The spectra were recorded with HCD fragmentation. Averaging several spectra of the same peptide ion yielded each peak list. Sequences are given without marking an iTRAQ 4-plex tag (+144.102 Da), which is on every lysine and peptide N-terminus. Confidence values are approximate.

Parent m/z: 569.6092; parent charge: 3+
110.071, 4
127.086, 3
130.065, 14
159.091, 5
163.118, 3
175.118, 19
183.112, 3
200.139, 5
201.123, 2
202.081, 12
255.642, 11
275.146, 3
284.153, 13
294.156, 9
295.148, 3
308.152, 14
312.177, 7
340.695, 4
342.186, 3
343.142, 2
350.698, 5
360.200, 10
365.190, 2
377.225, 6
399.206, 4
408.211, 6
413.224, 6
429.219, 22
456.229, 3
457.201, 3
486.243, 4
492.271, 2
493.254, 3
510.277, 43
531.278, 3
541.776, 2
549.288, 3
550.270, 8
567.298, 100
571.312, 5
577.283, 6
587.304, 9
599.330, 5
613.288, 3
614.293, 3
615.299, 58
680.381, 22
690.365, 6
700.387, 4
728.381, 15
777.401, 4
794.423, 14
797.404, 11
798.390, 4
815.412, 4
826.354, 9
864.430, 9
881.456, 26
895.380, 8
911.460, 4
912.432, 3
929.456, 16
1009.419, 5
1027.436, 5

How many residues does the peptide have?
Its length is 13 residues.

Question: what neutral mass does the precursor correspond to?
In daltons, 1705.806, from (m/z − 1.00728) × 3.

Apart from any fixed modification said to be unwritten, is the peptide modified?
Yes, specifically phosphorylation on S3.

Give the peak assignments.
immonium H at 110.071; immonium W at 159.091; y1 at 175.118; internal LS-H2O at 183.112; internal LS at 201.123; internal SN at 202.081; y4^2+ at 255.642; y5-H2O^2+ at 275.146; y5^2+ at 284.153; y2-NH3 at 295.148; y2 at 312.177; y6^2+ at 340.695; b2-H2O at 342.186; b2 at 360.200; y3 at 413.224; b3-H3PO4 at 429.219; y4-H2O at 492.271; y4-NH3 at 493.254; y4 at 510.277; y5-H2O at 549.288; y5-NH3 at 550.270; y5 at 567.298; b4-H3PO4 at 615.299; y6 at 680.381; b5-H3PO4 at 728.381; y7-NH3 at 777.401; y7 at 794.423; b6-H3PO4 at 815.412; b5 at 826.354; y8-NH3 at 864.430; y8 at 881.456; b6-H2O at 895.380; b7-H3PO4 at 929.456; b7-H2O at 1009.419; b7 at 1027.436

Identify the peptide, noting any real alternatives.
SQS(+79.97)WLSNIGPTHR
Confidence: highly likely, 90%
Next best: S(+79.97)QSWLSNIGPTHR, less likely, 5%

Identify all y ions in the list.
y1, y2, y3, y4, y5, y6, y7 and y8.

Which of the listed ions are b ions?
b2, b5 and b7.